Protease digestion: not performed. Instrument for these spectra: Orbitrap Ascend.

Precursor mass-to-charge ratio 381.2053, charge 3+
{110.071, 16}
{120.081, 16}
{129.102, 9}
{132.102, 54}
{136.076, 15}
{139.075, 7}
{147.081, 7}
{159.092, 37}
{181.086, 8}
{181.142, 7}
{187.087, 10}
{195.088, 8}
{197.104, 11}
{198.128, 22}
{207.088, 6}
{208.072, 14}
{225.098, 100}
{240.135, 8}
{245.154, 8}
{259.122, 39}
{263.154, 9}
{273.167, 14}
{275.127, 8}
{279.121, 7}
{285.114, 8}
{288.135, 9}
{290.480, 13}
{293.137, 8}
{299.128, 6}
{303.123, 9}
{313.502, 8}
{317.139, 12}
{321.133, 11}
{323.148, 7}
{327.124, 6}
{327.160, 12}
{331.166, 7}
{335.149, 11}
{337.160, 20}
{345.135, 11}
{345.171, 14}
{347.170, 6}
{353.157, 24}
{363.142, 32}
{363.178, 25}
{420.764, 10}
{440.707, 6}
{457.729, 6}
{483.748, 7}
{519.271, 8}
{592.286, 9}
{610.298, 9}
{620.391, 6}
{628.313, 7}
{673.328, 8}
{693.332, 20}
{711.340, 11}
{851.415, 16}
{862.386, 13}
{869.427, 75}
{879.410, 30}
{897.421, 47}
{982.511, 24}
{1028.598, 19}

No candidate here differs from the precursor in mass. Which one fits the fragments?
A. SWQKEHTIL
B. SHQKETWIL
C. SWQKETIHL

Best fit: B
b and y ions that find a matching peak: 2 for A, 6 for B and 1 for C.

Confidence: 99%
Ion assignments:
132.102,y1
225.098,b2
353.157,b3
610.298,b5
711.340,b6
897.421,b7
519.271,y8-NH3++
207.088,b2-H2O
335.149,b3-H2O
592.286,b5-H2O
693.332,b6-H2O
347.170,b6-H2O++
879.410,b7-H2O
197.104,a2
869.427,a7
110.071,imm H
159.092,imm W